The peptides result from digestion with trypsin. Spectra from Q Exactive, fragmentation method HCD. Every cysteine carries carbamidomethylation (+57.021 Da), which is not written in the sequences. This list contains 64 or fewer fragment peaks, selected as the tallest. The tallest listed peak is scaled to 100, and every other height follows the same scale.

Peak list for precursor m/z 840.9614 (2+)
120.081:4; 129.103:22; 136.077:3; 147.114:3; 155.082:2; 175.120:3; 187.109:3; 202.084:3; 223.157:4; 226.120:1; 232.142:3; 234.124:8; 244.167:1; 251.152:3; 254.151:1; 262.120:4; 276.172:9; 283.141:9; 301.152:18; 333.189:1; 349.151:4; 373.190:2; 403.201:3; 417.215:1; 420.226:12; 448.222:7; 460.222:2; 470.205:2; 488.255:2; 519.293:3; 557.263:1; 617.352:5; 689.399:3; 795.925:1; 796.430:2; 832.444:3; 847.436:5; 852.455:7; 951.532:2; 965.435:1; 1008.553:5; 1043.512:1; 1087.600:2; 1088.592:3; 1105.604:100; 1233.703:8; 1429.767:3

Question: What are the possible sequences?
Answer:
#1 VSNFKPGVYAVSVTGR	0.99

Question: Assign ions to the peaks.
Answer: 120.081 imm(F) | 136.077 imm(Y) | 155.082 int(PG) | 175.120 y1 | 187.109 b2 | 202.084 int(SN) | 232.142 y2 | 234.124 int(NF-CO) | 254.151 int(PGV) | 262.120 int(NF) | 276.172 int(FK) | 283.141 b3-H2O | 301.152 b3 | 333.189 y3 | 349.151 int(SNF) | 417.215 int(PGVY) | 420.226 a4 | 448.222 b4 | 488.255 b9-NH3^2+ | 519.293 y5 | 617.352 y12^2+ | 689.399 y7 | 832.444 p-NH3^2+ | 852.455 y8 | 951.532 y9 | 1008.553 y10 | 1087.600 y11-H2O | 1105.604 y11 | 1233.703 y12

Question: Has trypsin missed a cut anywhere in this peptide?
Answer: None were missed.

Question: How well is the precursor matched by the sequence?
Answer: Theory gives m/z 840.9570; the error is then +5.2 ppm.

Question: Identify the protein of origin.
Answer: Transcription elongation factor SPT4 (SUPT4H1, P63272), residues 77 to 92.

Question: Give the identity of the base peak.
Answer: m/z 1105.604 represents y11, namely the last 11 residues (PGVYAVSVTGR), charge 1+.